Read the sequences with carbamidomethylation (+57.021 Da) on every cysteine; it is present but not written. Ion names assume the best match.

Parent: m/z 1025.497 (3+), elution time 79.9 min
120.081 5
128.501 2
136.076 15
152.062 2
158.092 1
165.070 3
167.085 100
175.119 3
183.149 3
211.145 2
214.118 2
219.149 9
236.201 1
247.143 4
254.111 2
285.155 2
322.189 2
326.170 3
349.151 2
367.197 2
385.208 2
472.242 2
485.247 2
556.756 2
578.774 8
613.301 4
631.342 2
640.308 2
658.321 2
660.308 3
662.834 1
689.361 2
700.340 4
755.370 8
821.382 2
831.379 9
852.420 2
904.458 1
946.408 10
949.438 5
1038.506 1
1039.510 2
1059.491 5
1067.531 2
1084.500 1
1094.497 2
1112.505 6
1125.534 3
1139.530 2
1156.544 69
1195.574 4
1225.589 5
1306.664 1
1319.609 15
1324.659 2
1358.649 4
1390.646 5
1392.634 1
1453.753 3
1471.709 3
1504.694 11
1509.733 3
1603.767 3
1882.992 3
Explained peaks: y1 +R 175.119; y2 +F 322.189; y3 +Y 485.247; y4 +Q 613.301; y5 +S 700.340; y6 +M 831.379; y7 +D 946.408; y8 +L 1059.491; y9 +P 1156.544; y9++ 578.774; y10 +Y 1319.609; y10++ 660.308; y11 +A 1390.646; y12 +N 1504.694; y13 +V 1603.767; b2 +FV 247.143; b6 631.342; b8 +SW 904.458; b9 +Y 1067.531; b11 +GA 1195.574; b12 +Y 1358.649; b13 +L 1471.709; y1-NH3 158.092; y9-NH3 1139.530; a2 219.149; int(PL-CO) 183.149; int(PL) 211.145; int(VN) 214.118; int(VNA) 285.155; int(PLD) 326.170; int(NAY) 349.151; int(PSSL) 385.208; int(PSSLS) 472.242; int(PSSLSW) 658.321; imm F 120.081; imm Y 136.076
Sequence: FVPSSLSWYGAYLVNAYPLDMSQYFR (0.99)
Monoisotopic mass: 3073.4684 Da
Intensity explained: 57%
Backbone bonds with an ion: 19 of 25
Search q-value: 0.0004
Protein match: Carnitine O-palmitoyltransferase 2, mitochondrial (CPT2, P23786)
Stretches of unproven order: F1-V2, P3-L6, S7-W8, G10-A11

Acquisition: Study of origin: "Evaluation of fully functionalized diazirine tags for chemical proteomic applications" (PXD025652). Source organism: Homo sapiens. Digestion enzyme: trypsin. Spectra were recorded on Orbitrap Fusion Lumos using HCD fragmentation.